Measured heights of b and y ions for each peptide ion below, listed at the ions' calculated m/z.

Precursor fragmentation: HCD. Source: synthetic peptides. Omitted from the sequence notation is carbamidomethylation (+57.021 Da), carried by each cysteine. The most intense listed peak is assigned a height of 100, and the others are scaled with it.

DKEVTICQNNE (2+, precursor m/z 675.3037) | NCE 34
[
    148.060 | 36 "y1"
    244.129 | 64 "b2"
    262.103 | 52 "y2"
    287.148 | 2 "b5^2+"
    343.690 | 2 "b6^2+"
    373.172 | 91 "b3"
    376.146 | 32 "y3"
    423.705 | 2 "b7^2+"
    472.240 | 100 "b4"
    504.205 | 12 "y4"
    544.756 | 3 "b9^2+"
    573.288 | 36 "b5"
    601.777 | 2 "b10^2+"
    664.236 | 26 "y5"
    686.372 | 41 "b6"
    777.320 | 2 "y6"
    846.403 | 9 "b7"
    878.367 | 2 "y7"
    974.461 | 6 "b8"
    1088.504 | 6 "b9"
    1202.547 | 1 "b10"
]

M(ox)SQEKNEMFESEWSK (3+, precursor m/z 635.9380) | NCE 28
[
    147.113 | 7 "y1"
    234.145 | 8 "y2"
    235.075 | 6 "b2"
    363.133 | 4 "b3"
    367.661 | 2 "b6^2+"
    420.224 | 11 "y3"
    432.182 | 21 "b7^2+"
    456.709 | 8 "y7^2+"
    492.176 | 5 "b4"
    497.702 | 4 "b8^2+"
    522.229 | 2 "y8^2+"
    549.267 | 4 "y4"
    571.236 | 2 "b9^2+"
    620.271 | 4 "b5"
    636.299 | 100 "y5"
    707.819 | 4 "y11^2+"
    734.314 | 3 "b6"
    765.341 | 39 "y6"
    772.340 | 5 "y12^2+"
    836.370 | 5 "y13^2+"
    863.356 | 25 "b7"
    879.886 | 10 "y14^2+"
    912.410 | 64 "y7"
    994.397 | 13 "b8"
    1043.450 | 9 "y8"
    1141.465 | 2 "b9"
    1172.493 | 3 "y9"
    1286.536 | 1 "y10"
]

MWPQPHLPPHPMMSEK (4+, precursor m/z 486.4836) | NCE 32
[
    147.113 | 23 "y1"
    276.155 | 4 "y2"
    318.127 | 43 "b2"
    361.664 | 62 "y6^2+"
    363.187 | 12 "y3"
    430.194 | 14 "y7^2+"
    435.214 | 11 "y11^3+"
    467.565 | 27 "y12^3+"
    478.720 | 7 "y8^2+"
    494.228 | 20 "y4"
    510.251 | 2 "y13^3+"
    527.246 | 70 "y9^2+"
    542.602 | 48 "y14^3+"
    583.788 | 12 "y10^2+"
    604.629 | 11 "y15^3+"
    625.268 | 18 "y5"
    652.318 | 7 "y11^2+"
    700.844 | 71 "y12^2+"
    722.321 | 96 "y6"
    813.400 | 4 "y14^2+"
    859.380 | 11 "y7"
    956.433 | 16 "y8"
    1053.486 | 100 "y9"
    1166.570 | 16 "y10"
]

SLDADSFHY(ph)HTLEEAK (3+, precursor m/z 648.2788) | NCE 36
[
    147.113 | 79 "y1"
    201.123 | 100 "b2"
    218.150 | 94 "y2"
    316.150 | 38 "b3"
    347.193 | 27 "y3"
    476.235 | 27 "y4"
    589.319 | 20 "y5"
    604.261 | 38 "y9^2+"
    677.795 | 23 "y10^2+"
    690.367 | 20 "y6"
    721.311 | 44 "y11^2+"
    778.825 | 23 "y12^2+"
    798.822 | 5 "b13^2+"
    814.343 | 33 "y13^2+"
    827.426 | 30 "y7"
    863.343 | 19 "b14^2+"
    871.857 | 61 "y14^2+"
    1070.455 | 27 "y8"
    1207.514 | 18 "y9"
]

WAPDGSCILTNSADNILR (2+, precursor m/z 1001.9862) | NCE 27
[
    175.119 | 2 "y1"
    258.124 | 3 "b2"
    288.203 | 2 "y2"
    515.330 | 3 "y4"
    630.357 | 1 "y5"
    701.394 | 1 "y6"
    788.426 | 3 "y7"
    873.428 | 100 "y16^2+"
    887.372 | 2 "b8"
    902.469 | 5 "y8"
    908.947 | 7 "y17^2+"
    1000.456 | 2 "b9"
    1003.517 | 11 "y9"
    1116.601 | 11 "y10"
    1229.685 | 3 "y11"
    1389.715 | 3 "y12"
    1476.748 | 1 "y13"
    1533.769 | 2 "y14"
    1745.849 | 2 "y16"
]

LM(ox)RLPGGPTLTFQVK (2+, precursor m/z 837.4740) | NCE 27
[
    147.113 | 50 "y1"
    246.181 | 50 "y2"
    374.240 | 33 "y3"
    417.228 | 17 "b3"
    521.308 | 50 "y4"
    530.312 | 50 "b4"
    577.324 | 67 "b11^2+"
    622.356 | 33 "y5"
    714.887 | 100 "b13^2+"
    764.421 | 67 "b14^2+"
    1052.592 | 33 "b10"
    1144.636 | 67 "y11"
    1153.640 | 33 "b11"
    1257.720 | 17 "y12"
    1300.708 | 50 "b12"
    1428.767 | 50 "b13"
]

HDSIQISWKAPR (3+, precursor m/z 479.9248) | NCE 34
[
    175.119 | 64 "y1"
    236.156 | 8 "y4^2+"
    253.093 | 9 "b2"
    272.172 | 38 "y2"
    291.138 | 8 "b5^2+"
    329.195 | 11 "y5^2+"
    340.125 | 46 "b3"
    343.209 | 78 "y3"
    372.711 | 13 "y6^2+"
    391.196 | 6 "b7^2+"
    429.253 | 8 "y7^2+"
    453.209 | 44 "b4"
    471.304 | 100 "y4"
    493.283 | 15 "y8^2+"
    549.825 | 13 "y9^2+"
    581.268 | 64 "b5"
    657.383 | 69 "y5"
    694.352 | 19 "b6"
    744.415 | 82 "y6"
    781.384 | 6 "b7"
    857.499 | 30 "y7"
    985.558 | 15 "y8"
]

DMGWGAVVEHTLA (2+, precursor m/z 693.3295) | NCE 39
[
    203.139 | 9 "y2"
    247.075 | 100 "b2"
    304.096 | 68 "b3"
    304.187 | 5 "y3"
    441.246 | 66 "y4"
    490.175 | 6 "b4"
    547.197 | 16 "b5"
    570.288 | 21 "y5"
    618.234 | 8 "b6"
    669.357 | 15 "y6"
    768.425 | 9 "y7"
    839.462 | 4 "y8"
    896.484 | 24 "y9"
    1082.563 | 2 "y10"
    1139.584 | 6 "y11"
]

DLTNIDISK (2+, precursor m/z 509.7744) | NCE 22
[
    147.113 | 32 "y1"
    229.118 | 55 "b2"
    234.145 | 18 "y2"
    330.166 | 11 "b3"
    347.229 | 29 "y3"
    395.719 | 16 "y7^2+"
    444.209 | 13 "b4"
    462.256 | 13 "y4"
    557.293 | 5 "b5"
    575.340 | 58 "y5"
    672.320 | 5 "b6"
    689.383 | 29 "y6"
    790.430 | 100 "y7"
    872.436 | 8 "b8"
]